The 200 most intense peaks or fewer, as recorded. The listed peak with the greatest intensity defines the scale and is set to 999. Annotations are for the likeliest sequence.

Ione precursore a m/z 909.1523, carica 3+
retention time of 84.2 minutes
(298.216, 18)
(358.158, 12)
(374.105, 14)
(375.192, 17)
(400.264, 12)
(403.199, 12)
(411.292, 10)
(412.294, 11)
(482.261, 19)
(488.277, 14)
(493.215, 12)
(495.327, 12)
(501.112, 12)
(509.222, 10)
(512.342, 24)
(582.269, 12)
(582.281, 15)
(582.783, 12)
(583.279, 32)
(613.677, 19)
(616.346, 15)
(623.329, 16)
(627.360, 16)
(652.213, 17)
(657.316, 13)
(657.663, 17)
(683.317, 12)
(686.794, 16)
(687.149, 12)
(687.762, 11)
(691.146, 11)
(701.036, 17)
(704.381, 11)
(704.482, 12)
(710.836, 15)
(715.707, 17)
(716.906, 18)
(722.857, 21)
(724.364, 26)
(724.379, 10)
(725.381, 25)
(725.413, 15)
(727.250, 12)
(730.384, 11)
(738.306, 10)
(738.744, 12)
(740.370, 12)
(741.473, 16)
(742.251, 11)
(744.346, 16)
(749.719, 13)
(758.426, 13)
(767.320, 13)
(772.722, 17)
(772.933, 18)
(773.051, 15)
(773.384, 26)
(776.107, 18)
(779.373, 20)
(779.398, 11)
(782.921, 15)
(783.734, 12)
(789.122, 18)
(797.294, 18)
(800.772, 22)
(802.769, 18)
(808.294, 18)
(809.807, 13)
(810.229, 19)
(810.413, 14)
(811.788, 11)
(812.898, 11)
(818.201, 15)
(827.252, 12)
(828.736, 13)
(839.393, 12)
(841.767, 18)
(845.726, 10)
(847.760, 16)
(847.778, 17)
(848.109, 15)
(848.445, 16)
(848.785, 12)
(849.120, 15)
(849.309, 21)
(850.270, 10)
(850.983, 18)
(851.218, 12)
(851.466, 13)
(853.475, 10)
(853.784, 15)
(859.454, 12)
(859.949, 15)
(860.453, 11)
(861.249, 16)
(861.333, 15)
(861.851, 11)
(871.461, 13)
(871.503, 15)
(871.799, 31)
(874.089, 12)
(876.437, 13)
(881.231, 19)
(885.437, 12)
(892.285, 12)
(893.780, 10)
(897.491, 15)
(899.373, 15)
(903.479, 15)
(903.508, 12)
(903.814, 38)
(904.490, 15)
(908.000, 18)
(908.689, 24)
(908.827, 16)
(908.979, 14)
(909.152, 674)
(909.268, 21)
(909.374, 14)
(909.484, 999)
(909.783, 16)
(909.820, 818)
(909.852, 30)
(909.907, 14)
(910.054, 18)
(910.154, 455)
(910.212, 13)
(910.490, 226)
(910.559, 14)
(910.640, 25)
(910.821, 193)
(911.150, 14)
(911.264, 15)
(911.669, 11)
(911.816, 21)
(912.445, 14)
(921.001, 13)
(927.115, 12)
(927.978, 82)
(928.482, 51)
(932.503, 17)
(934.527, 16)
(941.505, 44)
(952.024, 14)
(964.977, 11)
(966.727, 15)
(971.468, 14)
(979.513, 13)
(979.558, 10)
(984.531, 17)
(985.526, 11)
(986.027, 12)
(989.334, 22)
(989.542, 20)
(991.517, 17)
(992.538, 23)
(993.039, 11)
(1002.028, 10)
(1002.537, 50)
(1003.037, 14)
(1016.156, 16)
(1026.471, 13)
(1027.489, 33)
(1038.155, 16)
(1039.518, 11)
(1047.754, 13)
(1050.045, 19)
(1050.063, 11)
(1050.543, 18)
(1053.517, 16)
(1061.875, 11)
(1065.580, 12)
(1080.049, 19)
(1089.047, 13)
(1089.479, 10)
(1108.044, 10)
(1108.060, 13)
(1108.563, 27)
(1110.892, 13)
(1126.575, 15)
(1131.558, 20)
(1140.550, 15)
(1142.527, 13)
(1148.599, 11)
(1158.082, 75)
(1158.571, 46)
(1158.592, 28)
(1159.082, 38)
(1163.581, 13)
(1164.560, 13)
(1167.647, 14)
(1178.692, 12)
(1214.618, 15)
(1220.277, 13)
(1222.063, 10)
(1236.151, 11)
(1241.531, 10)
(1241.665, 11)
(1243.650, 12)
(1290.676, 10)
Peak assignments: 724.364 is y(8); 912.445 is y(10) +ST; 582.281 is y(13)^2 +HGG; 859.454 is y(18)^2; 927.978 is y(19)^2 +H; 984.531 is y(20)^2 +L; 1050.045 is y(21)^2 +M; 1158.082 is y(23)^2 +TD; 1214.618 is y(24)^2 +I; 847.778 is y(25)^3 +L; 871.461 is y(26)^3 +A; 298.216 is b(3) +LAL; 411.292 is b(4) +I; 512.342 is b(5) +T; 627.360 is b(6) +D; 758.426 is b(7) +M; 871.503 is b(8) +L; 725.413 is b(13)^2; 1050.063 is b(20)^2; 853.475 is b(8)-18; 616.346 is b(11)-18^2; 716.906 is b(13)-17^2; 772.933 is b(14)-18^2; 992.538 is b(19)-18^2; 903.479 is precursor-17^3; 909.152 is precursor^3; 582.783 is y(13)^2+i; 848.109 is y(25)^3+i; 848.445 is y(25)^3+2i; 848.785 is y(25)^3+3i; 859.949 is y(18)^2+i; 860.453 is y(18)^2+2i; 871.799 is y(26)^3+i; 903.814 is precursor-17^3+i; 909.484 is precursor^3+i; 909.820 is precursor^3+2i; 928.482 is y(19)^2+i; 993.039 is b(19)-18^2+i; 1050.543 is y(21)^2+i; 1158.592 is y(23)^2+i
Peptide call: LALITDMLHQLLSLHGGSTPGSGGPPR
Reliability: high
Close rivals: none in contention
PTMs: none | Chemical formula: C119H197N35O36S | Monoisotopic mass: 2724.4381 Da | Error: -1.1 ppm | Matched intensity: 50% | Backbone bonds with an ion: 14 of 26 | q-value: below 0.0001 | Observed mass: 2724.435 Da | Residues the ladder does not order: Q10-S13, H15-G17, S18-T19, G21-R27

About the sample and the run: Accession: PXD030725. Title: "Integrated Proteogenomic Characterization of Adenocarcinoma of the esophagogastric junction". Source organism: Homo sapiens. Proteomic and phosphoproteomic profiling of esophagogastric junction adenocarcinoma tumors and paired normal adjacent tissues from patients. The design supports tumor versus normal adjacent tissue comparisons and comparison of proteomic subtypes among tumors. Tissue ground under liquid nitrogen, lysed, TCA precipitated, trypsin digested; phosphopeptides enriched by IMAC; nanoElute reversed-phase gradient, timsTOF Pro in PASEF mode. The sample: material: esophagogastric junction tissue. The peptides come from proteins digested with trypsin.